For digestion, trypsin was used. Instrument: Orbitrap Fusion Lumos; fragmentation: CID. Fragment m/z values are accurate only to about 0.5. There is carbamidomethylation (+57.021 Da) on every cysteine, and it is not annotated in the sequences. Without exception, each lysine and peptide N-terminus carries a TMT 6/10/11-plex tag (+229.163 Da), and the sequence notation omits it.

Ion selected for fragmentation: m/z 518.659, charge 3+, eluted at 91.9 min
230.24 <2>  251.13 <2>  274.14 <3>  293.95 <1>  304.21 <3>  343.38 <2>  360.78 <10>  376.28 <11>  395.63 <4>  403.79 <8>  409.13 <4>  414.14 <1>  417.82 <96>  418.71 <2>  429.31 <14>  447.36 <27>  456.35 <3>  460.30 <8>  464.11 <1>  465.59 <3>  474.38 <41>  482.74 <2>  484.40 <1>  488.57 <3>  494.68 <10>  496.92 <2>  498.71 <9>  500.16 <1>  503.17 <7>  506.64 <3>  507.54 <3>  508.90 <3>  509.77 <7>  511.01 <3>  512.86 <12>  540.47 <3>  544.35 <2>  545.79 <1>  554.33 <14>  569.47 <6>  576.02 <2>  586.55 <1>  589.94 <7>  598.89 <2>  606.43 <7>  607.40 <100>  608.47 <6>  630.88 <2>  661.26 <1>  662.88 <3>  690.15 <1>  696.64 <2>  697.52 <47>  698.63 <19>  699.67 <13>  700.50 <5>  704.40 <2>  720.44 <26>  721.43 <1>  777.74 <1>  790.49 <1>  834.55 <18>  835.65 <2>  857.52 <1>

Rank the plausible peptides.
ILLQHICAK
Conf.: almost certain

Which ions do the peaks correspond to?
m/z 376.28: y1
m/z 447.36: y2
m/z 607.40: y3
m/z 304.21: y3(2+)
m/z 720.44: y4
m/z 360.78: y4(2+)
m/z 857.52: y5
m/z 606.43: y8(2+)
m/z 343.38: b1
m/z 456.35: b2
m/z 569.47: b3
m/z 697.52: b4
m/z 834.55: b5
m/z 417.82: b5(2+)
m/z 474.38: b6(2+)
m/z 554.33: b7(2+)
m/z 589.94: b8(2+)
m/z 429.31: y5(2+) or y2-18
m/z 512.86: precursor-18(3+)
m/z 608.47: y3 isotope
m/z 698.63: b4 isotope
m/z 721.43: y4 isotope
m/z 835.65: b5 isotope

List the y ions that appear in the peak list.
y1, y2, y3, y4, y5 and y8.